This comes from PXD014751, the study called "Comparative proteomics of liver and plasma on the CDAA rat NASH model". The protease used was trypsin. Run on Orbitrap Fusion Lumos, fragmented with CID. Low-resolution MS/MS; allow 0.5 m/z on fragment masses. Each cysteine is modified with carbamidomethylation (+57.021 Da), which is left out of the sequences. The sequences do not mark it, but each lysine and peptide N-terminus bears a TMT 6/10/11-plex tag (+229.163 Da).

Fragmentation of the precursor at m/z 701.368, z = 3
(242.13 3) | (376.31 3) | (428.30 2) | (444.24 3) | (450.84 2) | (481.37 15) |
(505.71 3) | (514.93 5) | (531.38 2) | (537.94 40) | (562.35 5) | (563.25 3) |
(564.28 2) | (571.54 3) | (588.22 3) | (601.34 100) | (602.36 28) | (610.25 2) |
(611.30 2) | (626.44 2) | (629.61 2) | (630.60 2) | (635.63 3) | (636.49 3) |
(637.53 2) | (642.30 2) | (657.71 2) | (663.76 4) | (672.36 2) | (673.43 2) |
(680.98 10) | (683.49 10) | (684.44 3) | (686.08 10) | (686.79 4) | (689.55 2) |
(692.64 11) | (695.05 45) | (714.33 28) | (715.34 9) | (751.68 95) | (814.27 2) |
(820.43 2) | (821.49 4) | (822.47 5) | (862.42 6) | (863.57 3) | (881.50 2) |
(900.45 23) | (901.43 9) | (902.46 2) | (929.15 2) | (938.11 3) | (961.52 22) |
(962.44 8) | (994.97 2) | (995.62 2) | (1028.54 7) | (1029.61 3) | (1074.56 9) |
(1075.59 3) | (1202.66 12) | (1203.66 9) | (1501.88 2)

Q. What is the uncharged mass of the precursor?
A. Mass (neutral) 2101.082 Da, computed as (m/z − 1.00728) × 3.

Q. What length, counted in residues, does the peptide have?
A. A total of 16 residues.

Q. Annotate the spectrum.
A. 601.34 is y5; 714.33 is y6 +L; 900.45 is y7 +W; 450.84 is y7 2+; 1028.54 is y8 +Q; 514.93 is y8 2+; 571.54 is y9 2+ +L; 444.24 is b2 +TI; 531.38 is b3 +S; 862.42 is b6 +SDE; 961.52 is b7 +V; 481.37 is b7 2+; 1074.56 is b8 +L; 537.94 is b8 2+; 1202.66 is b9 +Q; 695.05 is b10 2+ +W; 1501.88 is b11 +L; 751.68 is b11 2+; 929.15 is b14 2+ +PEE; 562.35 is y9-H2O 2+; 686.08 is b10-H2O 2+; 602.36 is y5 iso1; 863.57 is b6 iso1; 901.43 is y7 iso1; 962.44 is b7 iso1; 1029.61 is y8 iso1; 1075.59 is b8 iso1; 1203.66 is b9 iso1

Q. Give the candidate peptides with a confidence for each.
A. TISSDEVLQWLPEEAR
Estimated probability: 99%

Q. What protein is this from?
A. LLGL scribble cell polarity complex component 2 (Llgl2, A0A8I5Y153), residues 219 to 234.

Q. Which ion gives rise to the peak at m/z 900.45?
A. m/z 900.45 is labelled y7, which refers to the last 7 residues (WLPEEAR), charge 1+.

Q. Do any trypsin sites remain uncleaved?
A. None were missed.